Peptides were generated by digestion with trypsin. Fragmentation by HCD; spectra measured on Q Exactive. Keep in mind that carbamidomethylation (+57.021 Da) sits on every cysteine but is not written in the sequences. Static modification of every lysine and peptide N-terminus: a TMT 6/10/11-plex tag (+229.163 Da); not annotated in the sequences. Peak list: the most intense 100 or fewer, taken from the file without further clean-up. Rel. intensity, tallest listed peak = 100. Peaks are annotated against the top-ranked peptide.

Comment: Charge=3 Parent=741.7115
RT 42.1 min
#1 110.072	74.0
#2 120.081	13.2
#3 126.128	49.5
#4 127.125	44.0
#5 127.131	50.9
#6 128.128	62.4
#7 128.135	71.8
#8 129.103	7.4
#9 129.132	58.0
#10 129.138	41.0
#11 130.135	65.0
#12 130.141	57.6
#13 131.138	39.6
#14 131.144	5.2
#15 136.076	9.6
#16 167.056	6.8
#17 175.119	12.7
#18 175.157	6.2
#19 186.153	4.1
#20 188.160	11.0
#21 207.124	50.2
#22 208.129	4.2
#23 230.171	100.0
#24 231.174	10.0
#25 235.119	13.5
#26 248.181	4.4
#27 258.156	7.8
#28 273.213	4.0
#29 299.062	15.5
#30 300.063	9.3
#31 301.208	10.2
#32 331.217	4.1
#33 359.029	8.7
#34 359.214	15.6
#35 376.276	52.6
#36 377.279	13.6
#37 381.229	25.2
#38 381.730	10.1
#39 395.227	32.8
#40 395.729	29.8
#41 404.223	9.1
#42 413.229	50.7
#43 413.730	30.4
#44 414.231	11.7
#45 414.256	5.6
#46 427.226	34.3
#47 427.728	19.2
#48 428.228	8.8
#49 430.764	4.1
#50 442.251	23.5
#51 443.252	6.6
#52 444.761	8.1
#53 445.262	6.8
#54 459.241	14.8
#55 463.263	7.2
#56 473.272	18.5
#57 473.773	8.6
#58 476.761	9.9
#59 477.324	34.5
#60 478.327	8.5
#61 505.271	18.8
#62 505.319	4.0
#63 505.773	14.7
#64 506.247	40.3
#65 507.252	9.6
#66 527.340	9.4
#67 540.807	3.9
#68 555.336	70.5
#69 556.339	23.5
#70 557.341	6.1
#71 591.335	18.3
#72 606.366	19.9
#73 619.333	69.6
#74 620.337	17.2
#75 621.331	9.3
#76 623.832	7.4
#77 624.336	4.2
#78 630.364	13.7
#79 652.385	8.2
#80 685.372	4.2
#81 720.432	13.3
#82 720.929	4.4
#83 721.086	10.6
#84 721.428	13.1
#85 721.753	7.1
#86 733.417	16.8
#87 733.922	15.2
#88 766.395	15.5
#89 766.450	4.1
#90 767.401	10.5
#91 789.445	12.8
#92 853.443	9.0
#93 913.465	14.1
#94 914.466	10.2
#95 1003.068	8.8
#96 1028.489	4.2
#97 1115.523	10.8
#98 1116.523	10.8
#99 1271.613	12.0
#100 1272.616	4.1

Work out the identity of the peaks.
376.28	y1 +K
477.32	y2 +T
606.37	y3 +E
766.40	y4 +C
913.47	y5 +F
1028.49	y6 +D
1115.52	y7 +S
1271.61	y9 +GV
359.21	b1 +E
506.25	b2 +M[Oxidation]
619.33	b3 +L
853.44	b5 +PH
427.23	b5 2+
476.76	b6 2+ +V
505.27	b7 2+ +G
442.25	b2-CH4SO
555.34	b3-CH4SO
652.39	b4-CH4SO
789.45	b5-CH4SO
331.22	a1
591.34	a3
110.07	imm(H)
120.08	imm(F)
230.17	intact tag
126.13	reporter ion
127.13	reporter ion
127.13	reporter ion
128.13	reporter ion
128.14	reporter ion
129.13	reporter ion
129.14	reporter ion
130.14	reporter ion
130.14	reporter ion
131.14	reporter ion
131.14	reporter ion
231.17	intact tag M+1
377.28	y1 M+1
427.73	b5 2+ M+1
428.23	b5 2+ M+2
443.25	b2-CH4SO M+1
478.33	y2 M+1
505.77	b7 2+ M+1
507.25	b2 M+1
556.34	b3-CH4SO M+1
557.34	b3-CH4SO M+2
620.34	b3 M+1
767.40	y4 M+1
914.47	y5 M+1
1116.52	y7 M+1
1272.62	y9 M+1

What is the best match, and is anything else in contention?
EM[Oxidation]LPHVGVSDFCETK
ID confidence: very strong
Other candidates: -

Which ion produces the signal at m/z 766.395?
m/z 766.395 is due to y4, that is, the last 4 residues (CETK), charge 1+.

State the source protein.
DNA-directed RNA polymerase II subunit RPB2 (Polr2b, Q8CFI7), residues 346 to 360.

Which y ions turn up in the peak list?
y1, y2, y3, y4, y5, y6, y7 and y9.